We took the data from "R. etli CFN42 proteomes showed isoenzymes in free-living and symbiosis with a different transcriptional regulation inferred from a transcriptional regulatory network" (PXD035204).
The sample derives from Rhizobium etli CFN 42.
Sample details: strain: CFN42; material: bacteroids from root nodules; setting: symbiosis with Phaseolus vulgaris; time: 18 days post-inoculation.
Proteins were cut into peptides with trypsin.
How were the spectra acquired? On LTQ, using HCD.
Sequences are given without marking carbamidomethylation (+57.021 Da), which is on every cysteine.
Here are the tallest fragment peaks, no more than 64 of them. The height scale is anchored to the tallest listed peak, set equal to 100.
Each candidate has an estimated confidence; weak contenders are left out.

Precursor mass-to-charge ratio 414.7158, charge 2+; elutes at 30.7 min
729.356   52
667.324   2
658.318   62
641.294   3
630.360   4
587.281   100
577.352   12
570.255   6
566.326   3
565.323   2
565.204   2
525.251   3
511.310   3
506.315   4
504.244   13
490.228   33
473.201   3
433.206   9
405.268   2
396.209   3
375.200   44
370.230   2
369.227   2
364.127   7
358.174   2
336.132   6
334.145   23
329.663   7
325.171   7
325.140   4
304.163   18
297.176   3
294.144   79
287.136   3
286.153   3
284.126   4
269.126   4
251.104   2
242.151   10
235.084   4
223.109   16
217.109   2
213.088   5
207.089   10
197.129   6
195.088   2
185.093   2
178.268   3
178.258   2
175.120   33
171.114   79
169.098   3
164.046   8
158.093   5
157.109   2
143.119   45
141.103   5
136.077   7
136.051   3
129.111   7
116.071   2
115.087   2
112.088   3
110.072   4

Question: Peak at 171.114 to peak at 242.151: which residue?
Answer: A difference of 71.037 is observed; it matches alanine (A), residue mass 71.037.

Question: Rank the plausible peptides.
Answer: VAAPDAER, probability 99%

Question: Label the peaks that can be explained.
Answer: 175.120 (y(1) +R), 304.163 (y(2) +E), 375.200 (y(3) +A), 490.228 (y(4) +D), 587.281 (y(5) +P), 294.144 (y(5) 2+), 658.318 (y(6) +A), 329.663 (y(6) 2+), 729.356 (y(7) +A), 171.114 (b(2) +VA), 242.151 (b(3) +A), 157.109 (y(1)-H2O), 158.093 (y(1)-NH3), 286.153 (y(2)-H2O), 287.136 (y(2)-NH3), 358.174 (y(3)-NH3), 473.201 (y(4)-NH3), 570.255 (y(5)-NH3), 641.294 (y(6)-NH3), 143.119 (a(2)), 141.103 (AP-CO internal), 169.098 (AP internal), 185.093 (PD-CO internal), 213.088 (PD internal), 284.126 (APD internal), 112.088 (R-NH3 immonium)